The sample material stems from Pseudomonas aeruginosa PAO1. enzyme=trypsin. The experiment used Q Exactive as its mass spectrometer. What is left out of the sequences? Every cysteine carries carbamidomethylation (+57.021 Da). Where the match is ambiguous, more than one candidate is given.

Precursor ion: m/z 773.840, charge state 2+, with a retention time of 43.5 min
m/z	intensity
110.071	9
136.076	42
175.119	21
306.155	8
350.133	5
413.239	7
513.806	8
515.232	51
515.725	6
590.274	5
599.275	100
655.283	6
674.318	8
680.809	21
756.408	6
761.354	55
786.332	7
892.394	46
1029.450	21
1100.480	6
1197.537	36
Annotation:
175.119  y1 +R
674.318  y6
761.354  y7 +S
892.394  y8 +M
1029.450  y9 +H
515.232  y9++
1100.480  y10 +A
1197.537  y11 +P
599.275  y11++
680.809  y12++ +Y
350.133  b3 +DAY
655.283  b6 +PAH
786.332  b7 +M
590.274  y11-H2O++
306.155  PAH internal
110.071  H immonium
136.076  Y immonium
Leading candidate: DAYPAHMSGGEQQR
Estimated probability: 99%
Other contenders: none close
Elemental formula: C63H95N21O23S
Monoisotopic mass: 1545.6630 Da
Bonds covered: 8 of 13
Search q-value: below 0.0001
From protein: Arginine/ornithine transport ATP-binding protein AotP (aotP, O30506)
Species: Pseudomonas aeruginosa
Measured neutral mass: 1545.665 Da
Stretches of unproven order: D1-A2, G9-Q13